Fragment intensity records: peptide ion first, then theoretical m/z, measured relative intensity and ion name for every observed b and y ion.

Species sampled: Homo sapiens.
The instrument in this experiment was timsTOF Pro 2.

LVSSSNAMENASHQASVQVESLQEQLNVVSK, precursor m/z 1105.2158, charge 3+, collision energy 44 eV
333.213	42	y3
432.282	58	y4
546.325	100	y5
659.409	23	y6
736.901	49	y13++
790.376	48	b8
916.510	24	y8
919.419	30	b9
970.960	63	b19++
1035.481	76	b20++
1078.997	32	b21++
1104.499	96	b11
1105.574	82	y20++
1157.652	43	y10
1199.569	44	b23++
1244.684	46	y11
1328.119	23	b25++
1363.674	36	y25++
1373.727	22	y12

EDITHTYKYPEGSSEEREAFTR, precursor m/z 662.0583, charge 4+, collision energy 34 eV
245.077	31	b2
454.733	50	y7++
459.209	39	b4
562.770	42	y9++
576.272	98	b9++
596.267	25	b5
623.315	29	y5
624.798	62	b10++
634.797	100	y11++
689.320	75	b11++
697.315	29	b6
699.318	46	y12++
747.845	45	y13++
829.376	38	y14++
860.378	22	b7
869.384	58	b15++
893.424	40	y15++
974.955	52	y16++
988.473	33	b8
1076.477	30	b18++
1124.533	19	y9
1151.537	14	b9

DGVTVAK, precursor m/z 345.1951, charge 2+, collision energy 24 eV
218.150	100	y2
317.218	63	y3
418.266	74	y4
517.334	49	y5
574.356	8	y6

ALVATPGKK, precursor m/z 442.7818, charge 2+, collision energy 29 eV
284.197	40	b3
332.229	25	y3
429.282	48	y4
530.330	35	y5
553.334	19	b6
601.367	100	y6
700.435	90	y7
813.519	9	y8

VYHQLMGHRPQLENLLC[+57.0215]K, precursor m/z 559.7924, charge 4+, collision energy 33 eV
307.143	100	y2
400.198	68	b3
420.228	42	y3
528.257	39	b4
533.312	45	y4
561.785	60	b9++
635.850	65	y10++
641.341	53	b5
647.354	46	y5
674.341	35	b11++
704.380	82	y11++
730.883	95	b12++
732.891	51	y12++
772.381	52	b6
776.397	25	y6
795.404	31	b13++
798.411	49	y13++
852.425	74	b14++
854.953	43	y14++
908.967	81	b15++
918.982	52	y15++
965.509	44	b16++
1045.525	46	b17++
1270.694	16	y10

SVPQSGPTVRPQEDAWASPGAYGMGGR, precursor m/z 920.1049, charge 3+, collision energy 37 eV
412.219	94	b4
499.251	100	b5
640.287	40	y6
853.441	65	b9
865.398	84	y9
903.942	93	b17++
947.458	98	b18++
952.431	57	y10
953.437	45	y18++
1009.543	23	b10
1102.021	58	y21++
1286.604	82	y25++

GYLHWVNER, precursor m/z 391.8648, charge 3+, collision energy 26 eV
221.092	49	b2
418.204	25	y3
420.709	57	y6++
471.235	20	b4
477.251	38	y7++
500.238	34	b8++
517.273	48	y4
558.783	30	y8++
657.314	13	b5
703.352	100	y5
840.411	38	y6
953.495	13	y7